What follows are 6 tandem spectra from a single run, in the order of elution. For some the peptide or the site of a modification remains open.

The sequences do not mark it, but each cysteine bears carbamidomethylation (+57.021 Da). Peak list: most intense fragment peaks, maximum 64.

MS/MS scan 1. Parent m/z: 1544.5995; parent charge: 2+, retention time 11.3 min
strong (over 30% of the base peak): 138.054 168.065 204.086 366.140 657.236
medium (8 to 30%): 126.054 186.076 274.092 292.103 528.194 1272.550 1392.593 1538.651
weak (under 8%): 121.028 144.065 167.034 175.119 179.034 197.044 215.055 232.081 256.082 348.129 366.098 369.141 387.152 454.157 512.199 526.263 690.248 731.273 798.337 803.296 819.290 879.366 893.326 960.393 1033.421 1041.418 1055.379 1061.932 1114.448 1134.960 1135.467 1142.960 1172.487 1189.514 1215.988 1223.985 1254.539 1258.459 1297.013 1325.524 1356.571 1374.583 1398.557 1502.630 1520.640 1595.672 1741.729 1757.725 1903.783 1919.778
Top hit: EEQYN(+1897.68)STYR with an M+1 precursor
Confidence: 90%
Intensity explained: 83%
Observed mass: 3087.184 Da (M+1 peak)
Peak labels: 175.119 y1; 526.263 y4; 387.152 b3; 369.141 b3-H2O; 138.054 ox HexNAc fragment; 144.065 ox HexNAc fragment; 168.065 ox HexNAc-2H2O; 186.076 ox HexNAc-H2O; 204.086 ox HexNAc; 274.092 ox NeuAc-H2O; 292.103 ox NeuAc; 366.140 ox HexHexNAc; 512.199 ox HexHexNAcFuc; 528.194 ox Hex2HexNAc; 657.236 ox HexHexNAcNeuAc; 798.337 Y2++; 879.366 Y3++; 960.393 Y4++; 1041.418 Y5++; 1189.514 Y0; 1392.593 Y1; 1538.651 Y1+Fuc; 1595.672 Y2; 1741.729 Y2+Fuc; 1757.725 Y3; 1919.778 Y4

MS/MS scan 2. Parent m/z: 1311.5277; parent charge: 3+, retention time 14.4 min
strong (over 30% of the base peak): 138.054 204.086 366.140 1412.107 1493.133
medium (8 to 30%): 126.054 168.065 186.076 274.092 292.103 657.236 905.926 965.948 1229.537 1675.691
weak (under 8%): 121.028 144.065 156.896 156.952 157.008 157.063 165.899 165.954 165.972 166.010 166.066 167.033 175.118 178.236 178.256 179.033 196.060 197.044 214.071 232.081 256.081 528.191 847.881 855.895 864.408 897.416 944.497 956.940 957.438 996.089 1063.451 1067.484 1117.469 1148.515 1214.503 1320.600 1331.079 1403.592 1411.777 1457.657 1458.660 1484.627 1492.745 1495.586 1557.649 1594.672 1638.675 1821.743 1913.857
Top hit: RN(+2204.77)HSCEPCQTLAVR
Confidence: 90%
Precursor mass error: -2.6 ppm
Intensity explained: 52%
Protein match: Coagulation factor XII (F12, P00748)
Residues: 432-445
Protein's organism: Homo sapiens
Observed mass: 3931.561 Da
Peak labels: 175.118 y1; 944.497 y8; 1320.600 y11; 1457.657 y12; 138.054 ox HexNAc fragment; 144.065 ox HexNAc fragment; 168.065 ox HexNAc-2H2O; 186.076 ox HexNAc-H2O; 204.086 ox HexNAc; 274.092 ox NeuAc-H2O; 292.103 ox NeuAc; 366.140 ox HexHexNAc; 528.191 ox Hex2HexNAc; 657.236 ox HexHexNAcNeuAc; 864.408 Y0++; 965.948 Y1++; 1067.484 Y2++; 1148.515 Y3++; 1229.537 Y4++; 1458.660 y12 isotope

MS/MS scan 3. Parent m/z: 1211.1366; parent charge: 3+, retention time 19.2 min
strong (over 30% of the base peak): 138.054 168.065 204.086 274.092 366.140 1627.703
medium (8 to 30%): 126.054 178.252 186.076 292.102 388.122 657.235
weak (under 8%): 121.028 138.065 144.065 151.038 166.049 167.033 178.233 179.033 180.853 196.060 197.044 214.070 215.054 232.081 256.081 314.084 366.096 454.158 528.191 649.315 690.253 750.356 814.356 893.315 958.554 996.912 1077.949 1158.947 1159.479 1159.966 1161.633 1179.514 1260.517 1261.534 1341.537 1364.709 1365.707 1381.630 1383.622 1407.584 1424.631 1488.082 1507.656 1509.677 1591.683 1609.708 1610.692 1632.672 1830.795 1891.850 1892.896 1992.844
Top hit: none found
Observed mass: 3630.388 Da

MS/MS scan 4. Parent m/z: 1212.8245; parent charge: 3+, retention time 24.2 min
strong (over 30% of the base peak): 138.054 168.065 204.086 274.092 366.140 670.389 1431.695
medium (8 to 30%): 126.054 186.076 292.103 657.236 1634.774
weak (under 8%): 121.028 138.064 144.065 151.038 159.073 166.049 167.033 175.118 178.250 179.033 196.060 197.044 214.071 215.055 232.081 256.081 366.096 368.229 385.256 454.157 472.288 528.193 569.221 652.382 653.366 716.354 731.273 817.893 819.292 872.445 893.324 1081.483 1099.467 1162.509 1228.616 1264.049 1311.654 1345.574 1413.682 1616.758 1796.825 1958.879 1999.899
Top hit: EN(+2407.85)ISDPTSPLR
Confidence: 90%
Precursor mass error: -2.7 ppm
Intensity explained: 86%
Protein match: Immunoglobulin J chain (JCHAIN, P01591)
Residues: 70-80
Protein's organism: Homo sapiens
Observed mass: 3635.452 Da
Peak labels: 175.118 y1; 385.256 y3; 472.288 y4; 670.389 y6; 872.445 y8; 368.229 y3-NH3; 652.382 y6-H2O; 653.366 y6-NH3; 138.054 ox HexNAc fragment; 144.065 ox HexNAc fragment; 168.065 ox HexNAc-2H2O; 186.076 ox HexNAc-H2O; 204.086 ox HexNAc; 274.092 ox NeuAc-H2O; 292.103 ox NeuAc; 366.140 ox HexHexNAc; 528.193 ox Hex2HexNAc; 657.236 ox HexHexNAcNeuAc; 716.354 Y1++; 817.893 Y2++; 1228.616 Y0; 1431.695 Y1; 1634.774 Y2; 1796.825 Y3; 1958.879 Y4

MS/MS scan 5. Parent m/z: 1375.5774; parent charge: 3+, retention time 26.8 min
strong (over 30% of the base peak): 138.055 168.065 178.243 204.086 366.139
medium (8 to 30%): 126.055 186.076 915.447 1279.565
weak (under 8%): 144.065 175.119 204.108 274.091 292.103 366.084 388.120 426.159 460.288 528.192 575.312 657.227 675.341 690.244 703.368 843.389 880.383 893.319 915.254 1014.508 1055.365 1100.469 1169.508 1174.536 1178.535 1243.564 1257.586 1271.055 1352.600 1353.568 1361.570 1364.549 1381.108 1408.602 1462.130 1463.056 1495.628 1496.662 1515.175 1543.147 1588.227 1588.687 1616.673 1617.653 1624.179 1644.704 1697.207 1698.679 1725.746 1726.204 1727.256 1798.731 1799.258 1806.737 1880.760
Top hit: GLTFQQNASSM(+15.99)CVPDQDTAIR plus an N-glycan near 1769 Da; its composition is open, taking the precursor as the M+1 isotope peak
Confidence: 90%
Observed mass: 4123.710 Da
Peak labels: 175.119 y1; 460.288 y4; 575.312 y5; 703.368 y6; 915.447 y8; 1014.508 y9; 1174.536 y10; 1408.602 y12; 1495.628 y13; 675.341 b6; 1257.586 y11-CH4SO; 843.389 b8-NH3; 1588.687 b15-CH4SO; 138.055 ox HexNAc fragment; 144.065 ox HexNAc fragment; 168.065 ox HexNAc-2H2O; 186.076 ox HexNAc-H2O; 204.086 ox HexNAc; 366.139 ox HexHexNAc; 528.192 ox Hex2HexNAc; 1279.565 Y1++; 1352.600 Y1+Fuc++; 1381.108 Y2++; 1462.130 Y3++; 1543.147 Y4++; 1624.179 Y5++

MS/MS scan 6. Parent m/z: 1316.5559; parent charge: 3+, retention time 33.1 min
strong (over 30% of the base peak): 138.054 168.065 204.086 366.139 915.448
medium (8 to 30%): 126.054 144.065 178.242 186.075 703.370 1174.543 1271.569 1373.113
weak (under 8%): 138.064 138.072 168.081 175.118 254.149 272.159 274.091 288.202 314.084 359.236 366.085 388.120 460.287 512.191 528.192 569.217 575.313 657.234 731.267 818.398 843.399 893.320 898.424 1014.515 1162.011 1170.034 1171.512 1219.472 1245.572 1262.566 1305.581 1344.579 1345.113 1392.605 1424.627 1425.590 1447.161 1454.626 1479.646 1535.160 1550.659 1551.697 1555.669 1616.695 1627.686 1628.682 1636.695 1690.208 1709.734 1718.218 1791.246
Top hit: GLTFQQNASSMCVPDQDTAIR plus an N-glycan near 1607 Da; its composition is open, taking the precursor as the M+2 isotope peak
Confidence: 90%
Observed mass: 3946.646 Da
Peak labels: 175.118 y1; 288.202 y2; 359.236 y3; 460.287 y4; 575.313 y5; 703.370 y6; 818.398 y7; 915.448 y8; 1014.515 y9; 1174.543 y10; 1305.581 y11; 1392.605 y12; 1479.646 y13; 272.159 b3; 1424.627 b13; 1636.695 b15; 898.424 y8-NH3; 254.149 b3-H2O; 843.399 b8-NH3; 138.054 ox HexNAc fragment; 144.065 ox HexNAc fragment; 168.065 ox HexNAc-2H2O; 186.075 ox HexNAc-H2O; 204.086 ox HexNAc; 366.139 ox HexHexNAc; 512.191 ox HexHexNAcFuc; 528.192 ox Hex2HexNAc; 1170.034 Y0++; 1271.569 Y1++; 1373.113 Y2++; 1535.160 Y4++

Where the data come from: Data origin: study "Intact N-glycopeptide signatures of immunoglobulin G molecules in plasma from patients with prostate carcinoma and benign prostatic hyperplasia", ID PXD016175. organism=Homo sapiens. Experimental condition: material: blood plasma, purified IgG; clinical group: prostate carcinoma; extract: HILIC N-glycopeptide enrichment. Proteolysis was carried out with trypsin. These are HCD spectra acquired on Orbitrap Fusion Lumos.